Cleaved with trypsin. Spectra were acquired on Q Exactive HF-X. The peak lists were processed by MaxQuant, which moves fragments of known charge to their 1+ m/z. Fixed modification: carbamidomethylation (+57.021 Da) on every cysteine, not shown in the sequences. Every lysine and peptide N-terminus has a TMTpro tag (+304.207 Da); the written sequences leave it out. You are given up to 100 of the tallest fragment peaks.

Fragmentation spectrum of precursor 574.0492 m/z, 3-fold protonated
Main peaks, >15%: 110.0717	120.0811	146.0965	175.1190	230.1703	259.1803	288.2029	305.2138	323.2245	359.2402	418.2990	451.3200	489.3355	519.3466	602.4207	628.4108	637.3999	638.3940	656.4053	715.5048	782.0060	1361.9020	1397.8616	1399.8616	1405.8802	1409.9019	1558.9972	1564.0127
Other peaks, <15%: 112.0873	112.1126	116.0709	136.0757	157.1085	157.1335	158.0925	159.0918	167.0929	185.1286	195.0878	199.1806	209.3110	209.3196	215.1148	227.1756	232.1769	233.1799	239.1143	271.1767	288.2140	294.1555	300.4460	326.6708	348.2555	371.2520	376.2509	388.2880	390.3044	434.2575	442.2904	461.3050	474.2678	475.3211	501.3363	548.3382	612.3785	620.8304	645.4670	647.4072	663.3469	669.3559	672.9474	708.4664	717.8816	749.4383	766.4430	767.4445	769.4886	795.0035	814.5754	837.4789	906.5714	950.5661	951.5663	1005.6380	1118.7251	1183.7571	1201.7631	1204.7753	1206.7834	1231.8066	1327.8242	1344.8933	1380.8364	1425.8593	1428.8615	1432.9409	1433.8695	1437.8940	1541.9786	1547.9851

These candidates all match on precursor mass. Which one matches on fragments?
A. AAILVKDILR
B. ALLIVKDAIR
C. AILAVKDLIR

The answer is ALLIVKDAIR, option B.

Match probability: 0.99
Ion assignments:
y3: 359.2402
y1: 175.1190
y2: 288.2029
b3: 602.4207
tag ion: 305.2138
b7: 1361.9020
b4: 715.5048
b2: 489.3355
y7: 1118.7251
y6: 1005.6380
b1: 376.2509
y8: 1231.8066
y9: 1344.8933
y4: 474.2678
b8: 1432.9409
y1-NH3: 158.0925
int(VKD): 647.4072
b5: 814.5754
y9++: 672.9474
y5: 906.5714
y2-NH3: 271.1767
a1: 348.2555
R-NH3 immonium: 112.0873
b8-NH3++: 708.4664
y1-H2O: 157.1085
int(IVK): 645.4670